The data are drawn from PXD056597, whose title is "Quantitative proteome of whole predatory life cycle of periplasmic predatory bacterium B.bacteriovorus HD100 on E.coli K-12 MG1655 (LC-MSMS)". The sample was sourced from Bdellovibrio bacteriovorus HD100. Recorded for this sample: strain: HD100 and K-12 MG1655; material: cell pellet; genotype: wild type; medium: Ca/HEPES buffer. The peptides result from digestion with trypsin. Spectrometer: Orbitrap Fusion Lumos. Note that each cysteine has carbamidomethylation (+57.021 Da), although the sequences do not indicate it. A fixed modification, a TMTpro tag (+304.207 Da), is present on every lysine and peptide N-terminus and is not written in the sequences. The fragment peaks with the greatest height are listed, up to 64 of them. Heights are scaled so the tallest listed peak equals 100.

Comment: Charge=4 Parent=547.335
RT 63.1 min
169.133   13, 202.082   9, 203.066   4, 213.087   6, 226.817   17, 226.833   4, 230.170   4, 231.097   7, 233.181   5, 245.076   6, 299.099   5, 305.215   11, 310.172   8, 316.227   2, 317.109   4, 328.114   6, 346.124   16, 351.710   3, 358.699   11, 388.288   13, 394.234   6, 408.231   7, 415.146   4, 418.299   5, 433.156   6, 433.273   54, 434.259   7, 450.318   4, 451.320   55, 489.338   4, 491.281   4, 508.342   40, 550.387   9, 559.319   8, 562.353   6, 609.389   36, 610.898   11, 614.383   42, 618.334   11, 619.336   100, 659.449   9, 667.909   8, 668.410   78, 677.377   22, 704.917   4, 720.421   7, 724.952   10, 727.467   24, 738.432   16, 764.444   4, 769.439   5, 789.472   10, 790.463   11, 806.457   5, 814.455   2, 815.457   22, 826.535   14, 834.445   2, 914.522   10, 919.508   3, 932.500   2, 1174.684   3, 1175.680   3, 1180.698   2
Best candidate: QIIEKDLETGK, near certain, 99%
Modifications: only the fixed ones
Molecular formula: C79[13C]21H171N17[15N]6O29
Monoisotopic mass: 2185.3140 Da
Matched intensity: 43%
Cleavages seen: 8 of 10
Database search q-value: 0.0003
Protein match: Glutamine--tRNA ligase (glnS, Q6MN89)
Residues: 22-32
Protein's organism: Bdellovibrio bacteriovorus
Measured neutral mass: 2185.311 Da
Order not shown by the fragments: E4-K5
Peak assignments: 305.215 is whole tag; 433.273 is b1; 451.320 is y1; 508.342 is y2; 609.389 is y3; 610.898 is b5++; 668.410 is b6++; 677.377 is int. EKD; 720.421 is y4-H2O; 724.952 is b7++; 738.432 is y4; 764.444 is y8++; 789.472 is b8++; 790.463 is int. IEKD